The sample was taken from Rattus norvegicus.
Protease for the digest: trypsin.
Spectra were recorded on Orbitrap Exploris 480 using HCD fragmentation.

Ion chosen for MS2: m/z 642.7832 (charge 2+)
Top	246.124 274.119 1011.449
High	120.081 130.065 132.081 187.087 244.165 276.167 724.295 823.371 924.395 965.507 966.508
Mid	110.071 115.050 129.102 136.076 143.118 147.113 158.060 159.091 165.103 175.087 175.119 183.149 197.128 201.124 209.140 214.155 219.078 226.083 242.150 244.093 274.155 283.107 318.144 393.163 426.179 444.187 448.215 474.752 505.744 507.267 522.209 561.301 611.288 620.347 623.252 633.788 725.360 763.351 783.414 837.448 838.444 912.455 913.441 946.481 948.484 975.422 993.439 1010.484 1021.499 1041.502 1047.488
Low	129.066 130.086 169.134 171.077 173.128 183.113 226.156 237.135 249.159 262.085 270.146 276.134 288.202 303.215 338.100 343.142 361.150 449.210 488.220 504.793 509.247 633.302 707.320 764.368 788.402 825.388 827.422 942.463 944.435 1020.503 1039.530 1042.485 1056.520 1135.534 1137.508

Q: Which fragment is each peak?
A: y1 +K (147.113), y2 +P (244.165), y3 +C[+45.9877] (393.163), y4 +E (522.209), y5 +T (623.252), y6 +T (724.295), y7 +V (823.371), y9 +ST (1011.449), b2 +SW (274.119), b3 +S (361.150), y1-H2O (129.102), y1-NH3 (130.086), y2-H2O (226.156), y9-H2O (993.439), b3-H2O (343.142), b4-H2O (444.187), a2 (246.124), immonium W (159.091)

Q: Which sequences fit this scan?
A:
1. SWSTVTTEC[+45.9877]PK | 99%

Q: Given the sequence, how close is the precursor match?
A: Theory gives m/z 642.7836; the error is then -0.6 ppm.

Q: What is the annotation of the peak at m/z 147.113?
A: The m/z 147.113 peak is y1, meaning the last residue (K), charge 1+.

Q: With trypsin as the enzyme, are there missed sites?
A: Missed sites: 0.

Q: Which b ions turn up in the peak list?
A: b2 and b3.